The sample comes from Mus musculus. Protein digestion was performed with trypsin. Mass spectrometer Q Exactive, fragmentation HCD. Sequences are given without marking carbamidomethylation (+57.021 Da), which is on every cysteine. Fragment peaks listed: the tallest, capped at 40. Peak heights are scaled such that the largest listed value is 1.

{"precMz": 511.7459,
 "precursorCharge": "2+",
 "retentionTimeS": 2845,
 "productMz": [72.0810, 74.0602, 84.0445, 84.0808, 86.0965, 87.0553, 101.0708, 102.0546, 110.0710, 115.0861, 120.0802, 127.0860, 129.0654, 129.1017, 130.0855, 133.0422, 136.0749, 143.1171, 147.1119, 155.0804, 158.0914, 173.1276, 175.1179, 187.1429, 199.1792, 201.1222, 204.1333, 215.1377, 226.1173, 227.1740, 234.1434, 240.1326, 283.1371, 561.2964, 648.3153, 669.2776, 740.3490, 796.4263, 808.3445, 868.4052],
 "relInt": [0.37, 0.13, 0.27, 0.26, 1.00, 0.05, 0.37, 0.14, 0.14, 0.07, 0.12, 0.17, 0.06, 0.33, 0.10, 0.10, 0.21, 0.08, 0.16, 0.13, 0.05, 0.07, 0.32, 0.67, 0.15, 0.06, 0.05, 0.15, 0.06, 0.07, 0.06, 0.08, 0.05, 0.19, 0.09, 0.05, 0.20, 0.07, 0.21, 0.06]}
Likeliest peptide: TLCGLDESK [secure]
Chemical formula: C41H71N11O17S; Error: +2.2 ppm; Backbone bonds with an ion: 4 of 8; Species: Mus musculus; Neutral mass: 1021.477 Da
Fragment assignments: 74.0602 (a1); 84.0445 (Imm-E-H2O); 84.0808 (Imm-K-NH3); 86.0965 (Imm-L/I); 102.0546 (Imm-E); 129.1017 (y1-H2O); 130.0855 (y1-NH3); 133.0422 (Imm-C(cam)); 147.1119 (y1); 187.1429 (a2); 215.1377 (b2); 234.1434 (y2); 648.3153 (y6); 808.3445 (y7)